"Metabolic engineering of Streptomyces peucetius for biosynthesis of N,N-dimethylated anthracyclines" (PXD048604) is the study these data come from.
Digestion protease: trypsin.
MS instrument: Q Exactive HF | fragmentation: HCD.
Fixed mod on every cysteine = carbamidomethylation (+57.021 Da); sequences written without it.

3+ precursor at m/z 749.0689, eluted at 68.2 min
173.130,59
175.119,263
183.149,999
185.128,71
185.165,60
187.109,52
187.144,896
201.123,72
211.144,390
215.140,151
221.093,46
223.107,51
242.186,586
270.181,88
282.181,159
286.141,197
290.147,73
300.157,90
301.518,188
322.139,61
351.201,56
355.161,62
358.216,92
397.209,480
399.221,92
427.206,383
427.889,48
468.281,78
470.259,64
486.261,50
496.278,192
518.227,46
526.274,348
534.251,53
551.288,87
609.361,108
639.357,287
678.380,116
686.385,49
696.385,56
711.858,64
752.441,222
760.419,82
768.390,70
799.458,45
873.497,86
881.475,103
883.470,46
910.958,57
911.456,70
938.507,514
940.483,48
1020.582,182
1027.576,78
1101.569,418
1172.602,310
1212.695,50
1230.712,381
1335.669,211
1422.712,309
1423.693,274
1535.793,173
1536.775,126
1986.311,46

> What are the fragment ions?
y1 at 175.119 | y2 at 290.147 | y3 at 427.206 | y4 at 526.274 | y5 at 639.357 | y6 at 752.441 | y8 at 938.507 | y9 at 1101.569 | y9++ at 551.288 | y10 at 1172.602 | y11 at 1335.669 | y12 at 1422.712 | y12++ at 711.858 | y13 at 1535.793 | y13++ at 768.390 | y16++ at 910.958 | b2 at 215.140 | a2 at 187.144 | LS-CO internal at 173.130 | LP-CO internal at 183.149 | IA internal at 185.128 | LS internal at 201.123 | LP internal at 211.144 | YG internal at 221.093 | PIA internal at 282.181 | ADV internal at 286.141 | IAD internal at 300.157 | SYA internal at 322.139 | PIAD internal at 397.209 | PIADV internal at 496.278 | PIADVL internal at 609.361 | y16++ M+1 at 911.456

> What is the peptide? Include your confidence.
TLPIADVLSYAYGELLVHDR [0.99]

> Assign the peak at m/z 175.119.
For m/z 175.119, the assignment is y1: the last residue (R), charge 1+.

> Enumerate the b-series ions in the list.
b2.

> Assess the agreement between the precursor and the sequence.
Since the calculated m/z is 749.0670, the error works out to +2.6 ppm.